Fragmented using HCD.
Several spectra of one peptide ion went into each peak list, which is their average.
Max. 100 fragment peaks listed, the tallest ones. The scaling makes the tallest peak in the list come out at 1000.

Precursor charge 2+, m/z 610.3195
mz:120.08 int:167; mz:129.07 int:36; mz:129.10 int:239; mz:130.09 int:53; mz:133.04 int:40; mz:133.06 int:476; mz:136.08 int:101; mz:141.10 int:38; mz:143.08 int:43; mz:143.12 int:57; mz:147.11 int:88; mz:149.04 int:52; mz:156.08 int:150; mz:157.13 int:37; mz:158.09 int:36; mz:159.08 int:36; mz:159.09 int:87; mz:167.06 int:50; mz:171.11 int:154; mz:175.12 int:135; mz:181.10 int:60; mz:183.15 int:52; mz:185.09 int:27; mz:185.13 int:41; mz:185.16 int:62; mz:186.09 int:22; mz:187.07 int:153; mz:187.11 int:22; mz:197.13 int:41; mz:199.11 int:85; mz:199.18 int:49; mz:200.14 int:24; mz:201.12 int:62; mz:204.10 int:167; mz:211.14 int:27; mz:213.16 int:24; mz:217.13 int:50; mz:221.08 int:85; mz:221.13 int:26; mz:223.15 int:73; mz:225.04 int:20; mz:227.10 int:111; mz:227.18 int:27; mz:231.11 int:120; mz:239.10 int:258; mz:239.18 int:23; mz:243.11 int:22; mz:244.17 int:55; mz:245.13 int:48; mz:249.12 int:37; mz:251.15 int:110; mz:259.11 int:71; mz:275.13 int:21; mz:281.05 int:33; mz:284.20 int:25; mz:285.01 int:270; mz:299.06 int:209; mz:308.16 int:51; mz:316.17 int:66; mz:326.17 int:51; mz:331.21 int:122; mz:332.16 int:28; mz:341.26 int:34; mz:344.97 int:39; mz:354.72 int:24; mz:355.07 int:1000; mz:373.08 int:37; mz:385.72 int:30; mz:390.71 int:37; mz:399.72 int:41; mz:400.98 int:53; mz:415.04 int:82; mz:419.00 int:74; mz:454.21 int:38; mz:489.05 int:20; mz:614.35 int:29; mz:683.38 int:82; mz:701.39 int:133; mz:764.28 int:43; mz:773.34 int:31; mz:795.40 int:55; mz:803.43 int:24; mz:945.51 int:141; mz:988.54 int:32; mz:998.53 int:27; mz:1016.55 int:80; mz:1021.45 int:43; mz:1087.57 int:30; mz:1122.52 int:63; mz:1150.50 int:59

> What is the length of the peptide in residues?
12 residues.

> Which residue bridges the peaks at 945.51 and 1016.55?
With a residue mass of 71.04, alanine (A) matches the gap of 71.04.

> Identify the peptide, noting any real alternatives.
KVLTGDSPFAAN
Conf.: 99%

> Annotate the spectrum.
120.08 immonium F, 133.06 y1, 186.09 y2-18, 187.07 y2-17, 204.10 y2, 211.14 b2-17, 275.13 y3, 316.17 PFA internal, 332.16 SPF internal, 341.26 b3, 390.71 b8-18^2+, 399.72 b8^2+, 614.35 b6, 683.38 b7-18, 701.39 b7, 945.51 b9, 988.54 a10, 998.53 b10-18, 1016.55 b10, 1087.57 b11

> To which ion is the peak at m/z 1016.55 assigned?
The signal at m/z 1016.55 corresponds to b10, namely the first 10 residues (KVLTGDSPFA), charge 1+.

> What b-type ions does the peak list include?
b3, b6, b7, b8, b9, b10 and b11.

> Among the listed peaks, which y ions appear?
y1, y2 and y3.